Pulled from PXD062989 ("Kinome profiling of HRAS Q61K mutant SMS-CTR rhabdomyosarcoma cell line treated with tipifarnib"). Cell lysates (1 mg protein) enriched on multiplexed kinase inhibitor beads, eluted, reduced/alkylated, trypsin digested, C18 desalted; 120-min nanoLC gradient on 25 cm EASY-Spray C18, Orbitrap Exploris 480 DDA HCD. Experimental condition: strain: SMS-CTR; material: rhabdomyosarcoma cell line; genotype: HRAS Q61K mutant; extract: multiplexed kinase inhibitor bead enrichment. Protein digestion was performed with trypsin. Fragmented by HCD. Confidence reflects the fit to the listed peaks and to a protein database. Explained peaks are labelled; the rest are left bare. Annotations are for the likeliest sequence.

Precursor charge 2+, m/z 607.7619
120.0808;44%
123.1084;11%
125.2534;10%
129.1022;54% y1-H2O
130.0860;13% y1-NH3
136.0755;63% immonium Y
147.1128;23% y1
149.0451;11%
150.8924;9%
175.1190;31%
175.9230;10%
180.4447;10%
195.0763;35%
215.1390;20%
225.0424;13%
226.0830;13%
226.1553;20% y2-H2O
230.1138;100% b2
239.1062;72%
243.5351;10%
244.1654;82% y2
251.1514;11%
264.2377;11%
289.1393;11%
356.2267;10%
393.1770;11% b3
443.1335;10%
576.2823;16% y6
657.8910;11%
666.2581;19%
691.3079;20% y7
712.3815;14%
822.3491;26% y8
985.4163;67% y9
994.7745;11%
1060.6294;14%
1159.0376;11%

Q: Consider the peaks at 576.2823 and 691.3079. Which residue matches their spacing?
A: They sit 115.0256 apart, and that matches aspartate (D) (residue mass 115.0269).

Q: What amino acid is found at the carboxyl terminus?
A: K, lysine.

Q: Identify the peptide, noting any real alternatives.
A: TQYMDGSGMPK
Certainty: 99%

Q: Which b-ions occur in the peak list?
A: b2 and b3.

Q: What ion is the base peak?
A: The peak at m/z 230.1138 is the ion b2, which here means the first 2 residues (TQ), charge 1+.